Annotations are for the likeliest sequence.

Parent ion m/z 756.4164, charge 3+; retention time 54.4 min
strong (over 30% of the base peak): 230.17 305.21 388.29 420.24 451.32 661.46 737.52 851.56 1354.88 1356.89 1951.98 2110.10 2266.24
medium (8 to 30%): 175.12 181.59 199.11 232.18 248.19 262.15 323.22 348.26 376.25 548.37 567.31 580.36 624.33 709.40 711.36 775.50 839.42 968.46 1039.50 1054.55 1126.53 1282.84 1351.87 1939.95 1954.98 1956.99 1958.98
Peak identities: 451.32 y1, 580.36 y2, 709.40 y3, 420.24 b1, 567.31 b2, 624.33 b3, 711.36 b4, 839.42 b5, 968.46 b6, 1039.50 b7, 1126.53 b8, 305.21 cleaved tag
Leading candidate: [+304.2071]-DFGSQEASK[+304.2071]EEK[+304.2071]
Confidence: almost certain
Chemical formula: C80[13C]21H162N18[15N]6O33
Calculated mass: 2266.2263 Da
Share of listed intensity explained: 26%
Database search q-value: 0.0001
Source protein: von Willebrand factor A domain-containing protein 5A (Vwa5a, Q99KC8)
Position in protein: 558-569
Observed mass: 2266.227 Da
Order not fixed by the main ion series: none

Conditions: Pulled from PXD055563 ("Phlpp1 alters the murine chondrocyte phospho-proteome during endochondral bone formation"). The origin of the sample is Mus musculus. Sample details: material: chondrocytes; extract: total protein (unenriched); fraction: 11. Proteins were digested with trypsin. Instrument of acquisition: Orbitrap Fusion Lumos.